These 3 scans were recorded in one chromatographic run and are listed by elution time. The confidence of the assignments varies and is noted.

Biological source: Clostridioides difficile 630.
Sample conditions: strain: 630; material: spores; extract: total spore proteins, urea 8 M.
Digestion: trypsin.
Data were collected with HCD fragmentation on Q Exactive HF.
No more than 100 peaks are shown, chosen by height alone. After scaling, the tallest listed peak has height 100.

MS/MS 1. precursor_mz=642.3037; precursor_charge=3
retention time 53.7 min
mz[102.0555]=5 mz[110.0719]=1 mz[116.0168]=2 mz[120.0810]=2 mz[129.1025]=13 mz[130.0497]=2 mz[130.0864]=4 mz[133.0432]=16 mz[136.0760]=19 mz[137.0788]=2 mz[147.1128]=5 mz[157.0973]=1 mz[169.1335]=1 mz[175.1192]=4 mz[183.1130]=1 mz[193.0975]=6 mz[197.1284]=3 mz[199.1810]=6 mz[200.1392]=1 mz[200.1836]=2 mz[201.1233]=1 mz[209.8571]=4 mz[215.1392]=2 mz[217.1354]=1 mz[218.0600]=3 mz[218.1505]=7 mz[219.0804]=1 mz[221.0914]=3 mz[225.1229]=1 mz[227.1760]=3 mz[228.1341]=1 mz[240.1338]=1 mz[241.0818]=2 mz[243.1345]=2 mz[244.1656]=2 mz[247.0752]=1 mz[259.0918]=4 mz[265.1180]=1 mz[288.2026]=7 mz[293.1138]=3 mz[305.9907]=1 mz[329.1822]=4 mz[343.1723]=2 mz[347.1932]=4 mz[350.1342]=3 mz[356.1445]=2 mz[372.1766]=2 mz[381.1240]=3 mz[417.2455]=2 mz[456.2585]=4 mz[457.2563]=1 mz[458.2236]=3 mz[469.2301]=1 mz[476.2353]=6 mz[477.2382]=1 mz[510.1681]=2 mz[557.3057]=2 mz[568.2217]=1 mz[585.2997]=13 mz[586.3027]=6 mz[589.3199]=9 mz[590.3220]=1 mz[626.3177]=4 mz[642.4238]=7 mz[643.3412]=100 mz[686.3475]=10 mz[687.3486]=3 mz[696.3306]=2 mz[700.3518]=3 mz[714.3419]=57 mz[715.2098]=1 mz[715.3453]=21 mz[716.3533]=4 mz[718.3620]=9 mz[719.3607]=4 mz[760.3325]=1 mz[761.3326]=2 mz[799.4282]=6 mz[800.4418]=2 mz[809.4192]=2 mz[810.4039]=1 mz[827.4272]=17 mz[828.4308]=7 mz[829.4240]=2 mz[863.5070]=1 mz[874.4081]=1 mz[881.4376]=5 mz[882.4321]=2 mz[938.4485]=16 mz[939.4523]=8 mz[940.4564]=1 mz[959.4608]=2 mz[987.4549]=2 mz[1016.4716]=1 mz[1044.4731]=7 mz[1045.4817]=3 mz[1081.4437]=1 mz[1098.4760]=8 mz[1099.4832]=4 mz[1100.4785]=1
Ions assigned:
imm. E: 102.0555
y1-H2O: 129.1025
y1-NH3: 130.0864
imm. C(cam): 133.0432
imm. Y: 136.0760
imm. Y M+1: 137.0788
y1: 147.1128
int(GY-CO): 193.0975
y2-H2O: 200.1392
y2-NH3: 201.1233
int(EL-CO): 215.1392
int(C[+57.0215]G): 218.0600
y2: 218.1505
int(GY): 221.0914
int(EL-H2O): 225.1229
int(EE-H2O): 241.0818
int(EL): 243.1345
int(EE): 259.0918
int(YE-CO): 265.1180
int(YE): 293.1138
y3-H2O: 329.1822
b2: 343.1723
y3: 347.1932
int(GYE): 350.1342
int(ELE): 372.1766
int(C[+57.0215]GY): 381.1240
b3: 456.2585
y4-H2O: 458.2236
y4: 476.2353
y4 M+1: 477.2382
int(C[+57.0215]GYE): 510.1681
a4: 557.3057
b4: 585.2997
b4 M+1: 586.3027
y5: 589.3199
y5 M+1: 590.3220
a5: 686.3475
a5 M+1: 687.3486
b5-H2O: 696.3306
y6-H2O: 700.3518
b5: 714.3419
b5 M+1: 715.3453
b5 M+2: 716.3533
y6: 718.3620
y6 M+1: 719.3607
a6: 799.4282
b6-H2O: 809.4192
b6-NH3: 810.4039
b6: 827.4272
b6 M+1: 828.4308
y8: 938.4485
y8 M+1: 939.4523
y8 M+2: 940.4564
a7: 959.4608
b7: 987.4549
b8: 1044.4731
b8 M+1: 1045.4817
y9-NH3: 1081.4437
y9: 1098.4760
y9 M+1: 1099.4832
y9 M+2: 1100.4785
Leading candidate: [+57.0215]-RELEEIC[+57.0215]GYEIEEAK (65%); or RE[+57.0215]LEEIC[+57.0215]GYEIEEAK (5%)
The fragments leave the site open.

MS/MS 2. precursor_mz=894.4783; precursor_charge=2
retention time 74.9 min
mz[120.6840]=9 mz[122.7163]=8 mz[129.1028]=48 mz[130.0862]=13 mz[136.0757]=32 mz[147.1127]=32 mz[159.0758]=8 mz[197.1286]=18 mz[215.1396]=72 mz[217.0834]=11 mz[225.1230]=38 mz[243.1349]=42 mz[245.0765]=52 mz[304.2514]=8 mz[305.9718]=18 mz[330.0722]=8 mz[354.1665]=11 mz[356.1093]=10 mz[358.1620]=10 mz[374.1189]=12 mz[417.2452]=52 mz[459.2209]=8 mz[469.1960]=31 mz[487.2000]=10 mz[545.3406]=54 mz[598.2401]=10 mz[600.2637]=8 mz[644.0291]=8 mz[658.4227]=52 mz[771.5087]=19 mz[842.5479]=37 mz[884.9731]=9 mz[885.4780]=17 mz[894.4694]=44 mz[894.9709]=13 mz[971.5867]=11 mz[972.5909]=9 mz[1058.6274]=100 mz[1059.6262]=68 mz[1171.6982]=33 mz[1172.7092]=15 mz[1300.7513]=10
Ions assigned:
y1-H2O: 129.1028
y1-NH3: 130.0862
y1: 147.1127
a2: 215.1396
int(SE): 217.0834
b2-H2O: 225.1230
b2: 243.1349
int(ED): 245.0765
b3-H2O: 354.1665
int(EDE-H2O): 356.1093
int(LED): 358.1620
int(EDE): 374.1189
y4: 417.2452
b4-H2O: 469.1960
b4: 487.2000
y5: 545.3406
b5-H2O: 598.2401
y6: 658.4227
y7: 771.5087
y8: 842.5479
p-H2O++: 884.9731
p-H2O++ M+1: 885.4780
y9: 971.5867
y9 M+1: 972.5909
y10: 1058.6274
y10 M+1: 1059.6262
y11: 1171.6982
y11 M+1: 1172.7092
y12: 1300.7513
Leading candidate: ELEDELSEAILKGNVK isolated at M+1 (99%)
Mods: none; Theoretical neutral mass: 1785.9360 Da; Protein's organism: Clostridioides difficile

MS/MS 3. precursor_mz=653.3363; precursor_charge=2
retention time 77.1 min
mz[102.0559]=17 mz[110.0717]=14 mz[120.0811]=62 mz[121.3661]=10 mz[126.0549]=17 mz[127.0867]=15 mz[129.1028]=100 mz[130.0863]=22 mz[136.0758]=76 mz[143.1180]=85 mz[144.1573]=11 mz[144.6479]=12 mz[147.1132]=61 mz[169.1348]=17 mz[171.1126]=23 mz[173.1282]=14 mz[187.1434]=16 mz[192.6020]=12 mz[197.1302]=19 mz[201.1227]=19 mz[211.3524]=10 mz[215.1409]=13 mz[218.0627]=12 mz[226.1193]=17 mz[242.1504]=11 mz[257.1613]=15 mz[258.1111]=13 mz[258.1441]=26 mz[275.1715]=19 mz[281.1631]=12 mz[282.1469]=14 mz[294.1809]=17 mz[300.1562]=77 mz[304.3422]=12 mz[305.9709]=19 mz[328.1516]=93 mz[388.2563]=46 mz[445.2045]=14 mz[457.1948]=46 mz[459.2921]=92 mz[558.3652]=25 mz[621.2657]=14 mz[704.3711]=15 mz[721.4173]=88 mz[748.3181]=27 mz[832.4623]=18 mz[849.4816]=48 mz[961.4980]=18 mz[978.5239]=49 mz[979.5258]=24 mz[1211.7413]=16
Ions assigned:
imm. E: 102.0559
y1-H2O: 129.1028
y1-NH3: 130.0863
imm. Y: 136.0758
int(GL-CO): 143.1180
y1: 147.1132
int(GL): 171.1126
int(LQ): 242.1504
y2-H2O: 257.1613
int(EQ): 258.1111
y2-NH3: 258.1441
y2: 275.1715
a3: 300.1562
b3: 328.1516
y3: 388.2563
b4: 457.1948
y4: 459.2921
y5: 558.3652
y6: 721.4173
b6: 748.3181
y7-NH3: 832.4623
y7: 849.4816
y8-NH3: 961.4980
y8: 978.5239
y8 M+1: 979.5258
Leading candidate: [+27.9949]-EGLEQYVALQK (90%)
Mods: formylation on the N-terminus; Theoretical neutral mass: 1304.6612 Da; Protein's organism: Clostridioides difficile